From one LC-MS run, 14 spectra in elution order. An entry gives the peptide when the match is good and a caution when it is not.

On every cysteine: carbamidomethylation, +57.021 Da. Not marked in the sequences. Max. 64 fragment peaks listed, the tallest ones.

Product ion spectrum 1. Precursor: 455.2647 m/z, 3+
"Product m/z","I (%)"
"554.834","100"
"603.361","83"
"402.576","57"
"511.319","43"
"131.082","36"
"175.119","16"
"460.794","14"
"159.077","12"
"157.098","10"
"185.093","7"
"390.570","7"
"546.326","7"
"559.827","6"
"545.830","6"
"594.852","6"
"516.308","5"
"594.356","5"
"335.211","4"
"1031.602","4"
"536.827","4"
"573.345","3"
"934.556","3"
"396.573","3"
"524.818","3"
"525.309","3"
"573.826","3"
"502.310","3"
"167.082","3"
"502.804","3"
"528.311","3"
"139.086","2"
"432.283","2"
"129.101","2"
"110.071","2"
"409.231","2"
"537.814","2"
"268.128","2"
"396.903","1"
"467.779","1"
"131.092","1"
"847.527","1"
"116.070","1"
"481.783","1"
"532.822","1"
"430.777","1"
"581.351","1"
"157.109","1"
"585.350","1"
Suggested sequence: unidentified
Measured neutral mass: 1362.772 Da

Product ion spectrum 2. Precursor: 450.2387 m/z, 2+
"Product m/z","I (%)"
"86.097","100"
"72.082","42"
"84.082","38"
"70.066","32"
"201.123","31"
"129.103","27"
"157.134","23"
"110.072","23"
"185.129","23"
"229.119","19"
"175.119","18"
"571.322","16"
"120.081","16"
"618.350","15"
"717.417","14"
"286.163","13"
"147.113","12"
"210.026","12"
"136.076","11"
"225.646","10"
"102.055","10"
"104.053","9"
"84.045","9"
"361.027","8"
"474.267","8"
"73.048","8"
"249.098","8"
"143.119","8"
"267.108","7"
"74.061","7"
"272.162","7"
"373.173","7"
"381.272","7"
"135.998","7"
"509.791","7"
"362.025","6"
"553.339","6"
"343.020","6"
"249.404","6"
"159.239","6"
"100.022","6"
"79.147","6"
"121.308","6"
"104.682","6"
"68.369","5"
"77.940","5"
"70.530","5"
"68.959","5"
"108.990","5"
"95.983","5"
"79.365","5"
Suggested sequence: unknown
Measured neutral mass: 898.463 Da

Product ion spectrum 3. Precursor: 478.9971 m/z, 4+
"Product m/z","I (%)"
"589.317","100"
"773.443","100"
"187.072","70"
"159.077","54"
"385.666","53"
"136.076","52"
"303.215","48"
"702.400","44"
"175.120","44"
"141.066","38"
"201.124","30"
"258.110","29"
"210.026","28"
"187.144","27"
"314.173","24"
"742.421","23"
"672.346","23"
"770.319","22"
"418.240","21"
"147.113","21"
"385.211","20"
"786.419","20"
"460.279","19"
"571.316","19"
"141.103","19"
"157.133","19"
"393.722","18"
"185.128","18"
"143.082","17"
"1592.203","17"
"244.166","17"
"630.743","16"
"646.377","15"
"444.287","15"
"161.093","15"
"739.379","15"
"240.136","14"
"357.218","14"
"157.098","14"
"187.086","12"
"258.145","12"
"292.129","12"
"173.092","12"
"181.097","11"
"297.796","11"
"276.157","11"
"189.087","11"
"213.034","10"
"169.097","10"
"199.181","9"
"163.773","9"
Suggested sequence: unknown
Measured neutral mass: 1911.959 Da

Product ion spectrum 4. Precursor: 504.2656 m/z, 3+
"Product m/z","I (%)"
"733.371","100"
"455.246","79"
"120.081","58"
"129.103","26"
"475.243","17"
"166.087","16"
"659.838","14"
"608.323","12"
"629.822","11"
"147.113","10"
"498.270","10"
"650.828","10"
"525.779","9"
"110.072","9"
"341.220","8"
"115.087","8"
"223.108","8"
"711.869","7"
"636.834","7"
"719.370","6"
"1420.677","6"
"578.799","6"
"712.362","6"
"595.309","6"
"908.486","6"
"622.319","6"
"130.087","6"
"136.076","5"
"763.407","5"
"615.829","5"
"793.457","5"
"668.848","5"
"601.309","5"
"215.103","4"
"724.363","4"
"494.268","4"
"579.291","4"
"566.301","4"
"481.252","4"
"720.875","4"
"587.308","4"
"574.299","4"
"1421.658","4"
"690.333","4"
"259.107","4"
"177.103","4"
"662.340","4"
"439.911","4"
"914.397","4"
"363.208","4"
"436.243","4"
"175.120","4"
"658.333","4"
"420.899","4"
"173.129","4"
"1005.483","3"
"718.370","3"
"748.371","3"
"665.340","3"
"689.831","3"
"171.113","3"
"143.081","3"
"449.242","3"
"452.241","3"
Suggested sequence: not identified
Measured neutral mass: 1509.775 Da

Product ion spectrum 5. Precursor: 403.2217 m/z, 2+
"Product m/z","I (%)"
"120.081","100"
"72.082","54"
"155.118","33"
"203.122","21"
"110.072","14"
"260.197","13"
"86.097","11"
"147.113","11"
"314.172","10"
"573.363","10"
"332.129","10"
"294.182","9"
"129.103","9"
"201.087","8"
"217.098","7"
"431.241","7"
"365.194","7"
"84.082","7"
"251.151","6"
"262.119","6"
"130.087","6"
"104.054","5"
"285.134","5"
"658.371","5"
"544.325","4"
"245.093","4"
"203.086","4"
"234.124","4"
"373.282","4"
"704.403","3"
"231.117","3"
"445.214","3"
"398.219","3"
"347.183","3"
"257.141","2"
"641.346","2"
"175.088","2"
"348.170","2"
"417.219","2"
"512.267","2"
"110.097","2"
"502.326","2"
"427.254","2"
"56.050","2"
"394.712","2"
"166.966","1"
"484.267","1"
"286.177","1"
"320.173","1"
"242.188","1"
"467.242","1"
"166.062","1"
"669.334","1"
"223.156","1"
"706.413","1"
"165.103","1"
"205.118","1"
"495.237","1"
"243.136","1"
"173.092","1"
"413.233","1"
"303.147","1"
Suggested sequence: unassigned
Measured neutral mass: 804.429 Da

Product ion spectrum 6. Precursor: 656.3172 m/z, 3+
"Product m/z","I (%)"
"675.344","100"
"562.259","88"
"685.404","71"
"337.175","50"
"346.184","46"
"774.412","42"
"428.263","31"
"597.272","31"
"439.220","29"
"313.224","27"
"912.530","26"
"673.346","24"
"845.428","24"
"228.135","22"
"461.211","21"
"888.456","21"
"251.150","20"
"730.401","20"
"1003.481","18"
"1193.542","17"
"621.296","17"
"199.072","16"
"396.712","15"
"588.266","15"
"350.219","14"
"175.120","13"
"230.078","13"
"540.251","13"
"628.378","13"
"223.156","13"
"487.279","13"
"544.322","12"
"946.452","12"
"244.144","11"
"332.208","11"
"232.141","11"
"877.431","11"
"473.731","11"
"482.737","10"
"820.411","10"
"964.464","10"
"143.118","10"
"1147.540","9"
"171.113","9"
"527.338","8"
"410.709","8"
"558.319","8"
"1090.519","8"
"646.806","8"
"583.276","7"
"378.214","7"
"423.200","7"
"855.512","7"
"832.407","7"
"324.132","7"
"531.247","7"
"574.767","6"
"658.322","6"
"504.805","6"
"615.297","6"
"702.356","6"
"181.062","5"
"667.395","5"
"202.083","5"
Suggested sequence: none found
Measured neutral mass: 1965.930 Da

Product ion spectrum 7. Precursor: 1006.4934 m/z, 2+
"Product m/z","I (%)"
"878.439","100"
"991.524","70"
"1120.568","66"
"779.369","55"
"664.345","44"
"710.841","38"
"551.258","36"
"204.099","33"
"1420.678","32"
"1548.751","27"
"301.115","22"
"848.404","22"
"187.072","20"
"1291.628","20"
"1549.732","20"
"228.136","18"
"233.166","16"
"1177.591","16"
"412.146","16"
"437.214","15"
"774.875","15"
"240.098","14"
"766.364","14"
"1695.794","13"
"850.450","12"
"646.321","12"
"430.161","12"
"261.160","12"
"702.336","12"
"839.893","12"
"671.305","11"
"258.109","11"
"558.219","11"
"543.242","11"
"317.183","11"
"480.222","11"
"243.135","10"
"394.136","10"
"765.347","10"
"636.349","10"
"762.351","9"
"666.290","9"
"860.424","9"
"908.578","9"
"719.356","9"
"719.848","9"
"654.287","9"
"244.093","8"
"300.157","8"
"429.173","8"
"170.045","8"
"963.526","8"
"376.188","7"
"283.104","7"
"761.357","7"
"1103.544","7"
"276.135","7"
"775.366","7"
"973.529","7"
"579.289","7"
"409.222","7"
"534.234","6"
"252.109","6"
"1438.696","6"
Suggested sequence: no reliable match
Measured neutral mass: 2010.972 Da

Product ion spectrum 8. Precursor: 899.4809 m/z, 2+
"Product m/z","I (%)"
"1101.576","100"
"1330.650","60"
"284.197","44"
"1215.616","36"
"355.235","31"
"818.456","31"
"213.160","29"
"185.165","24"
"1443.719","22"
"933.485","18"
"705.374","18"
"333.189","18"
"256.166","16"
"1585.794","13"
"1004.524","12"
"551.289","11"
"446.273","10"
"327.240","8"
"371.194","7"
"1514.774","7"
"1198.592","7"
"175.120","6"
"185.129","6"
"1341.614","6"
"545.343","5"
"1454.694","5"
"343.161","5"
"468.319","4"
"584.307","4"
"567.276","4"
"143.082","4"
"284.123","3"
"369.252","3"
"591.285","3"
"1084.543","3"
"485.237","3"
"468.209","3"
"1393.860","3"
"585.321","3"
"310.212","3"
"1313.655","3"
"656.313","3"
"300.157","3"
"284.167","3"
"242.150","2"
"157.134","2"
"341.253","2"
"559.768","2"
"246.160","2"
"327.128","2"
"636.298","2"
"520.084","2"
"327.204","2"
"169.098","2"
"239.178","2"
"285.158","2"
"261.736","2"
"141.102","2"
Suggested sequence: none found
Measured neutral mass: 1796.947 Da

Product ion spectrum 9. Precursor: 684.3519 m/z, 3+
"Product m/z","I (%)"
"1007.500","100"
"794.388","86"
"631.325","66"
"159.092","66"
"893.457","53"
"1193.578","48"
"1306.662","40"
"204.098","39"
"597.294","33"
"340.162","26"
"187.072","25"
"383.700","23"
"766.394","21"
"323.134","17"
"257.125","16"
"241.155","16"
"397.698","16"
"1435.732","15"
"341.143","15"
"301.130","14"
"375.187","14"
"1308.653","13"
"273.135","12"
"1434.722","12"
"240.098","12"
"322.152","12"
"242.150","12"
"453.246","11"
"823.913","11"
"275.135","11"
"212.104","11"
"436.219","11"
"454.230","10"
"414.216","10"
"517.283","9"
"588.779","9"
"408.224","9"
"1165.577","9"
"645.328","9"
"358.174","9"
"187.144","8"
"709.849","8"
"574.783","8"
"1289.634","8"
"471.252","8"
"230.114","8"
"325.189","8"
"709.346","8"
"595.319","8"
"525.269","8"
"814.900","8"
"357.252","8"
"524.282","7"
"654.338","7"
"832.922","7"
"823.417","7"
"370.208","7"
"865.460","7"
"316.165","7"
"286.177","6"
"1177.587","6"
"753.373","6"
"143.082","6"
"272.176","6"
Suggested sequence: no reliable match
Measured neutral mass: 2050.034 Da

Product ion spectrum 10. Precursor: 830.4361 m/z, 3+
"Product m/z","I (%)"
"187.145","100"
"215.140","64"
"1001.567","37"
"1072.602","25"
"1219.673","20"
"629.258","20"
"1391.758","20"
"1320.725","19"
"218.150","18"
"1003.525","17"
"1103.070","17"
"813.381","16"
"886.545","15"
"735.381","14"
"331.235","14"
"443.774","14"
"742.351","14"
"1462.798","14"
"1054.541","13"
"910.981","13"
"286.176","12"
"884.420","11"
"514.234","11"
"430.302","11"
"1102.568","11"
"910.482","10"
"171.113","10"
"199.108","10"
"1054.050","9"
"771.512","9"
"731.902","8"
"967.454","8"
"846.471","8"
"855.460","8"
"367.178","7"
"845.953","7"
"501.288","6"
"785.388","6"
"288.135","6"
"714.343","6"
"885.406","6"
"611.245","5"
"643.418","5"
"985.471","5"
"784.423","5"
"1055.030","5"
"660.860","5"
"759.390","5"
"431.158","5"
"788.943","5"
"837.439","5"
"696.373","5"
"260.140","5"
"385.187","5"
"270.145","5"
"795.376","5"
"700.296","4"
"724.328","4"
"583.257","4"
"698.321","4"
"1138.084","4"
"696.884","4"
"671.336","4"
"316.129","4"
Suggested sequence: unassigned
Measured neutral mass: 2488.286 Da

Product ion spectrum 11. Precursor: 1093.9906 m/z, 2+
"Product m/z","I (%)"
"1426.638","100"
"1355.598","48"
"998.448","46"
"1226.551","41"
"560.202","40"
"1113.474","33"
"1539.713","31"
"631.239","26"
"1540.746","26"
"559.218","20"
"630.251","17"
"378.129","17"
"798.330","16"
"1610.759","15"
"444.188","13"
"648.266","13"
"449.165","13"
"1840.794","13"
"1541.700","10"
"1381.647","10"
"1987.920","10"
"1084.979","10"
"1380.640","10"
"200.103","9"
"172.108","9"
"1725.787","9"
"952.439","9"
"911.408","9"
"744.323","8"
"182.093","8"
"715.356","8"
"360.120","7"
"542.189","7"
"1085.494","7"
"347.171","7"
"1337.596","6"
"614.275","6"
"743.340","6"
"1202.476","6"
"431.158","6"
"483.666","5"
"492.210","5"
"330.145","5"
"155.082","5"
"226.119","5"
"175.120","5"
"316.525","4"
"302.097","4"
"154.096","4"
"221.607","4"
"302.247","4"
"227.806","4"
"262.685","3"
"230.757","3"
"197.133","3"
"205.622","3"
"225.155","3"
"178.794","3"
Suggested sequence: unknown
Measured neutral mass: 2185.967 Da

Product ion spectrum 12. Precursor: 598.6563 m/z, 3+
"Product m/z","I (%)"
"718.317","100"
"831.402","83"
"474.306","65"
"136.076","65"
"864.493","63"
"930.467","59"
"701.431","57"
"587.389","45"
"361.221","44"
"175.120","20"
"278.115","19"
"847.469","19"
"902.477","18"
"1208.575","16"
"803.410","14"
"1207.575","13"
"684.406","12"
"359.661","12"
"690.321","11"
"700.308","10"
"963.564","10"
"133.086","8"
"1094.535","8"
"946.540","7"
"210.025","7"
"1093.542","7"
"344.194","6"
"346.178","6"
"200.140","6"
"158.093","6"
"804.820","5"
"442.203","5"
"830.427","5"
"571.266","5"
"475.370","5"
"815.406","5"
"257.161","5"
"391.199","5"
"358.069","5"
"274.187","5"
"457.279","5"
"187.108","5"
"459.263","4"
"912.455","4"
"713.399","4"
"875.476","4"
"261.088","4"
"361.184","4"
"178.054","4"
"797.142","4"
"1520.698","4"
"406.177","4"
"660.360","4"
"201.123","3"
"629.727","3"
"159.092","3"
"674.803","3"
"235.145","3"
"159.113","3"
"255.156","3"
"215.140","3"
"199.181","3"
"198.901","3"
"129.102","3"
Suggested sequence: unknown
Measured neutral mass: 1792.947 Da

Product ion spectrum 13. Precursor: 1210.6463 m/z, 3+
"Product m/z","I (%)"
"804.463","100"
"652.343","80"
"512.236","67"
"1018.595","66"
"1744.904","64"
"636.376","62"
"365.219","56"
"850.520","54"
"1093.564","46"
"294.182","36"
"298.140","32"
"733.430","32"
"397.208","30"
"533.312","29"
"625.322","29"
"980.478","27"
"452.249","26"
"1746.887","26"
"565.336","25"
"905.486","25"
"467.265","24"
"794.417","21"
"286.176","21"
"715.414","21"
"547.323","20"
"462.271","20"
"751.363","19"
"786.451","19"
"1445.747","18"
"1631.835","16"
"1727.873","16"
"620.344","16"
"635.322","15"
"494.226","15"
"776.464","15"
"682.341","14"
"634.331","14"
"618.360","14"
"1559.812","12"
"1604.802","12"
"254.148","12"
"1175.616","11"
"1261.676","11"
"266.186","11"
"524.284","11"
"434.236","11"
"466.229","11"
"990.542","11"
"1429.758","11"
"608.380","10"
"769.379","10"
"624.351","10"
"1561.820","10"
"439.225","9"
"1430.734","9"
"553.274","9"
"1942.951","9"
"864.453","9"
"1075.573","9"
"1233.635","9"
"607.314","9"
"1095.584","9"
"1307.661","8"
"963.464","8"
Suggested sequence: unassigned
Measured neutral mass: 3628.917 Da

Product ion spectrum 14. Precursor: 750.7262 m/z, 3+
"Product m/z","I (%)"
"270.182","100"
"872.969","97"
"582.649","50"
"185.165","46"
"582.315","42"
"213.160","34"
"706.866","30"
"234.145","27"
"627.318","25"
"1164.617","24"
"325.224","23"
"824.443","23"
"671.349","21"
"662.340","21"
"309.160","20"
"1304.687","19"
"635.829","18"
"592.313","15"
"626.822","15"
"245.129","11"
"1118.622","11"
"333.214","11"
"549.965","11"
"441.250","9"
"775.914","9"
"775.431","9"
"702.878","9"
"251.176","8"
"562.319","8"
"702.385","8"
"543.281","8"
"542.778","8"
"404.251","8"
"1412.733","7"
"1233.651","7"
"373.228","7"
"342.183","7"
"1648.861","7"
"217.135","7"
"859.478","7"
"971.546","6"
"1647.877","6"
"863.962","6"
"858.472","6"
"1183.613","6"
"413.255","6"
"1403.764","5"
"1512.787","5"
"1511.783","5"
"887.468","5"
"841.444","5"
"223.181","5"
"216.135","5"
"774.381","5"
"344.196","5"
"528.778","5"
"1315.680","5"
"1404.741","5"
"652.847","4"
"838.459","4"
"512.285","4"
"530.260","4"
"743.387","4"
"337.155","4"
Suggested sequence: none found
Measured neutral mass: 2249.157 Da

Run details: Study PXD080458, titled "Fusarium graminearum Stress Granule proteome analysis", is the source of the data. The biological material was derived from Fusarium graminearum. Recorded for this sample: extract: stress granule-enriched fraction. Enzyme: trypsin. Instrument of acquisition: Q Exactive.